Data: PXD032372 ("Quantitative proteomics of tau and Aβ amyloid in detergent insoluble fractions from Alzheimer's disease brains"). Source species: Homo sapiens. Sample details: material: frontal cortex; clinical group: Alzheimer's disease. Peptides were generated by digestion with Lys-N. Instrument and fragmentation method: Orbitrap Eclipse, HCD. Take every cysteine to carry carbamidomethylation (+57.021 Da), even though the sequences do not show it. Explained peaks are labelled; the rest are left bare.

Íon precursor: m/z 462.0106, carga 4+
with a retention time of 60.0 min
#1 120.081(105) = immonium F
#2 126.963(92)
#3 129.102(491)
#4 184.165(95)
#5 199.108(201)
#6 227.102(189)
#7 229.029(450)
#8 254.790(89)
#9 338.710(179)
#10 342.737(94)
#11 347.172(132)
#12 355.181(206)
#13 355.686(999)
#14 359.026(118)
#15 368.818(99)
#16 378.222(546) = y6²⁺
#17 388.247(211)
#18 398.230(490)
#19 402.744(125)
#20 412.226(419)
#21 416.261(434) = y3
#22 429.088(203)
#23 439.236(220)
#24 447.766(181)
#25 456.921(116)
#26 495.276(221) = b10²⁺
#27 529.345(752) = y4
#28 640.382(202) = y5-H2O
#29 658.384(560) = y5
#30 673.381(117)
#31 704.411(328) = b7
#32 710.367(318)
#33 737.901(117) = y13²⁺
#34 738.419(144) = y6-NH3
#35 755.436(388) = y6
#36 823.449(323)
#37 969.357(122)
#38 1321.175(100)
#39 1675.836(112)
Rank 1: KGKGFSVVADTPELQRI - good, 90%
Mods: none
Explained intensity: 37%
Bonds covered: 7 of 16
Observed mass: 1844.013 Da
Order not shown by the fragments: K1-G4, F5-V7, V8-D10, Q15-I17